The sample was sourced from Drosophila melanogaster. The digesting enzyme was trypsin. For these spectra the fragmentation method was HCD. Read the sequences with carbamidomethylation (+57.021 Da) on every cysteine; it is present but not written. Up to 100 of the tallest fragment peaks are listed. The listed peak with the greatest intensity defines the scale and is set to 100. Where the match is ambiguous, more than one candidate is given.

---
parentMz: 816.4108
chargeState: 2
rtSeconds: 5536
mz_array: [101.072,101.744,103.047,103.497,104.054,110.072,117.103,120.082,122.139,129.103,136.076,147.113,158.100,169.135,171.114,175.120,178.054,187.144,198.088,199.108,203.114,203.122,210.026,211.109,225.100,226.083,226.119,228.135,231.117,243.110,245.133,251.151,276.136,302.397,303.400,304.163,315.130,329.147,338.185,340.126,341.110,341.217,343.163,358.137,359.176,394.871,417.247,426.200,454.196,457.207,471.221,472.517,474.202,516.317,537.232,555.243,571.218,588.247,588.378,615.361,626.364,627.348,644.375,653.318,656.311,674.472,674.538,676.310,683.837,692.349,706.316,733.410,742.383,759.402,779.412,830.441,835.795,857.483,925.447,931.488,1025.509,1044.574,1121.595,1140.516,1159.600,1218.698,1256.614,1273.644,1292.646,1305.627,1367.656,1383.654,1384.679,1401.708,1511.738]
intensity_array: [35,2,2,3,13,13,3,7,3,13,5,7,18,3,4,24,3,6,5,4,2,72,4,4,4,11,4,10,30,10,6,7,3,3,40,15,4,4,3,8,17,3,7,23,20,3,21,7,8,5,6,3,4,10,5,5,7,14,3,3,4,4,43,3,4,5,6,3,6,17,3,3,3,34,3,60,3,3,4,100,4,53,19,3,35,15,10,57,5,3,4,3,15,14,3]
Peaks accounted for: 175.120 y1 +R; 304.163 y2 +E; 417.247 y3 +L; 516.317 y4 +V; 644.375 y5 +Q; 759.402 y6 +D; 830.441 y7 +A; 931.488 y8 +T; 1044.574 y9 +L; 1159.600 y10 +D; 1273.644 y11 +N; 1401.708 y12 +Q; 231.117 b2 +MV; 359.176 b3 +Q; 588.247 b5 +ND; 626.364 y5-H2O; 627.348 y5-NH3; 742.383 y6-NH3; 1256.614 y11-NH3; 1384.679 y12-NH3; 692.349 y12-H2O^2; 571.218 b5-NH3; 203.122 a2; 228.135 internal-VQ; 243.110 internal-QN; 315.130 internal-ADQ; 341.217 internal-QVL; 343.163 internal-NDL; 358.137 internal-QND; 457.207 internal-VQND; 471.221 internal-QNDL; 101.072 Q immonium; 104.054 M immonium
Peptide call: MVQNDLTADQVLER (confidence 0.99)
Modifications: none
Molecular formula: C67H114N20O25S
Calculated mass: 1630.7985 Da
Mass error: +5.3 ppm
Backbone bonds with an ion: 12 of 13
Peptide ends: one end was not made by the enzyme
Order taken from the database: M1-V2